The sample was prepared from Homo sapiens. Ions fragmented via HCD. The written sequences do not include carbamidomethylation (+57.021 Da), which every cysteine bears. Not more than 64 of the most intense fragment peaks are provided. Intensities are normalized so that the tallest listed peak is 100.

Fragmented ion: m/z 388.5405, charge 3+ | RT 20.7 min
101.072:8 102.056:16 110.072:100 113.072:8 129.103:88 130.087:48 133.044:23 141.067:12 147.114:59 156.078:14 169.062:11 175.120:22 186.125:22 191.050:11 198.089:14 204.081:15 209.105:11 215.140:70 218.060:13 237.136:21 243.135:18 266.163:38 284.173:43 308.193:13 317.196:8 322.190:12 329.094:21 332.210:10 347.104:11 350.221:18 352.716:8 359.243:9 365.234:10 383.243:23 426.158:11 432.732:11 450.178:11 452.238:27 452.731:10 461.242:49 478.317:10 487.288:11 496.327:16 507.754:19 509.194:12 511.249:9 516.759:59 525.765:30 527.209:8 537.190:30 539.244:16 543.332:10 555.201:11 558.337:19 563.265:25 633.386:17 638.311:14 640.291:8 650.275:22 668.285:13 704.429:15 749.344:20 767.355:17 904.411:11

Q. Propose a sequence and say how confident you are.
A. IEGCAHIVHK [very high, 99%]

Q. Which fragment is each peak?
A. 147.11 y1, 284.17 y2, 383.24 y3, 496.33 y4, 633.39 y5, 317.20 y5++, 704.43 y6, 352.72 y6++, 432.73 y7++, 461.24 y8++, 525.77 y9++, 243.14 b2, 668.29 b6, 129.10 y1-H2O, 130.09 y1-NH3, 266.16 y2-H2O, 365.23 y3-H2O, 478.32 y4-H2O, 452.73 y8-NH3++, 516.76 y9-H2O++, 650.28 b6-H2O, 215.14 a2, 640.29 a6, 209.11 internal AH, 218.06 internal GC, 237.14 internal VH, 322.19 internal AHI, 329.09 internal EGC-H2O, 347.10 internal EGC, 350.22 internal HIV, 426.16 internal GCAH, 102.06 immonium E, 110.07 immonium H, 133.04 immonium C(cam)

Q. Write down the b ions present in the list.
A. b2 and b6.